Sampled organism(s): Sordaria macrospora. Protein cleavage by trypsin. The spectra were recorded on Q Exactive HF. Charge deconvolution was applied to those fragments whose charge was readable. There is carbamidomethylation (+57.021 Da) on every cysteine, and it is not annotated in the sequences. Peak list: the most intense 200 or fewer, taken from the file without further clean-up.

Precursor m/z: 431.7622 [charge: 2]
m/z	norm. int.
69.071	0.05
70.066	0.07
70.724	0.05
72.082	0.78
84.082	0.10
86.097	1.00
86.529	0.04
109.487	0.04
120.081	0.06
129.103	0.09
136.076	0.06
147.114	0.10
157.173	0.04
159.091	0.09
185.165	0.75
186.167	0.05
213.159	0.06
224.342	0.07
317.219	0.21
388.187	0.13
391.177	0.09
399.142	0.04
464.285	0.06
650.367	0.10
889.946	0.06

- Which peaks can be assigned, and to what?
  147.114,y1 +K
317.219,y3 +GL
464.285,y4 +F
650.367,y5 +W
213.159,b2 +VI
129.103,y1-H2O
185.165,a2
391.177,internal WFG
72.082,imm(V)
84.082,imm(K-NH3)
86.097,imm(L/I)
120.081,imm(F)
159.091,imm(W)
186.167,a2 iso1

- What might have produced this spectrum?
  VIWFGLK (confidence 95%)

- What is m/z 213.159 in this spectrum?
  The peak at m/z 213.159 is assigned to b2, which represents the first 2 residues (VI), charge 1+.

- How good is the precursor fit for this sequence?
  The theoretical value, m/z 431.7629, yields a relative error of -1.6 ppm.

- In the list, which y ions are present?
  y1, y3, y4 and y5.

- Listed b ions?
  b2.